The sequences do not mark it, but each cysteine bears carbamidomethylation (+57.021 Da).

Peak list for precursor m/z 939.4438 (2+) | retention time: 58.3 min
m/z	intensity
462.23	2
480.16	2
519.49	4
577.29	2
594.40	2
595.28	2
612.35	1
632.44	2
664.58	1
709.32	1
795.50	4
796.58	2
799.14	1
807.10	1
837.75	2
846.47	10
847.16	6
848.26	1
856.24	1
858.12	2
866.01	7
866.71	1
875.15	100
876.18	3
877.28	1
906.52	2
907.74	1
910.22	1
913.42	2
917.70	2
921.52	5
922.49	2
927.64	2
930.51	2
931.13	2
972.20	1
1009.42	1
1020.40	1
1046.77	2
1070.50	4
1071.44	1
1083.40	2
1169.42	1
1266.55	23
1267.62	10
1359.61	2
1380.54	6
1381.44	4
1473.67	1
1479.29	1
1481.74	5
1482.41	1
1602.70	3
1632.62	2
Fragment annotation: 519.49 [y4]; 795.50 [y6 +YL]; 1070.50 [y8 +CD]; 1266.55 [y10 +PV]; 1380.54 [y11 +N]; 1481.74 [y12 +T]; 846.47 [y14 2+ +PL]; 875.15 [y15 2+ +G]; 1083.40 [b10]; 1359.61 [b12 +YL]; 1602.70 [b14 +GW]; 866.01 [y15-H2O 2+]; 480.16 [b5-H2O]; 595.28 [b6-NH3]; 930.51 [parent-H2O 2+]; 796.58 [y6 M+1]; 1071.44 [y8 M+1]; 1267.62 [y10 M+1]; 1381.44 [y11 M+1]
Top candidate: Q[Deamidated]GPLTNPVCDYLGWEK
ID confidence: highly likely
Other candidates: QGPLTN[Deamidated]PVCDYLGWEK, less likely
The fragments leave the site open.
Modified residues: deamidation on Q1; Theoretical neutral mass: 1876.8666 Da; Bond coverage: 9 of 15; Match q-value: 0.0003; Order taken from the database: P3-L4, P7-V8, C9-D10, Y11-L12, G13-W14, E15-K16

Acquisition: The sample originates from Verticillium longisporum. The study compares the secreted proteins (exoproteome) of the vascular plant pathogen Verticillium longisporum grown in different media, including non-plant media, pectin-rich simulated xylem medium and xylem sap extracted from Brassica napus. Pre-grown mycelium was shifted into each medium for four days, and supernatant proteins were analysed by gel-based label-free LC-MS/MS. Experimental condition: strain: Vl43; material: culture supernatant (exoproteome); medium: simulated xylem medium; time: 4 days in test medium after 4 days pre-culture. The enzyme used for digestion was trypsin. Fragmentation: CID; instrument: LTQ Orbitrap Velos. Low-resolution MS/MS; allow 0.5 m/z on fragment masses.